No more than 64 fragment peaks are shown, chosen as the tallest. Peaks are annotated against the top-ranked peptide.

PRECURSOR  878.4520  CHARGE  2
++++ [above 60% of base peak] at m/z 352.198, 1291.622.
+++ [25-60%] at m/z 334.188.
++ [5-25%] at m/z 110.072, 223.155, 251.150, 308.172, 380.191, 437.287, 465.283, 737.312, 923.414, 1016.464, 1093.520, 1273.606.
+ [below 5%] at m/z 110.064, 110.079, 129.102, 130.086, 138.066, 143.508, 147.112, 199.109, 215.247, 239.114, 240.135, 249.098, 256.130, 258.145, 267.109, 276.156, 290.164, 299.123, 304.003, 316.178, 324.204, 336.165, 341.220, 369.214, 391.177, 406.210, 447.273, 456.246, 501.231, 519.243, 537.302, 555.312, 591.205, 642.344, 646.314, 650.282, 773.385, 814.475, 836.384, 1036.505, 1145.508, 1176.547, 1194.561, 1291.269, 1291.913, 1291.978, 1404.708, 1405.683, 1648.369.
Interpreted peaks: 147.112 [y1 +K] | 276.156 [y2 +E] | 519.243 [y4 +QD] | 650.282 [y5 +M] | 737.312 [y6 +S] | 836.384 [y7 +V] | 923.414 [y8 +S] | 1036.505 [y9 +I] | 1093.520 [y10 +G] | 1194.561 [y11 +T] | 1291.622 [y12 +P] | 646.314 [y12^2] | 1404.708 [y13 +I] | 352.198 [b3 +ITH] | 465.283 [b4 +I] | 129.102 [y1-H2O] | 130.086 [y1-NH3] | 258.145 [y2-H2O] | 501.231 [y4-H2O] | 1176.547 [y11-H2O] | 1273.606 [y12-H2O] | 334.188 [b3-H2O] | 447.273 [b4-H2O] | 324.204 [a3] | 437.287 [a4] | 199.109 [PT internal] | 223.155 [HI-CO internal] | 239.114 [TH internal] | 251.150 [HI internal] | 256.130 [PTG internal] | 369.214 [IPTG internal] | 456.246 [PTGIS internal] | 555.312 [PTGISV internal] | 110.072 [immonium H]
Match: ITHIPTGISVSMQDEK
Confidence: near certain
PTMs: none | Molecular formula: C75H126N20O26S | Intensity explained: 82% | Bonds covered: 12 of 15 | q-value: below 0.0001 | Protein's organism: Helicobacter cinaedi

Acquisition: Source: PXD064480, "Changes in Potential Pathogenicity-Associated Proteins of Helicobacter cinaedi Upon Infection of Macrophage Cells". The sample derives from Helicobacter cinaedi CCUG 18818 = ATCC BAA-847. Recorded for this sample: strain: ATCC BAA-847. The digestion used trypsin. The instrument used was Q Exactive HF.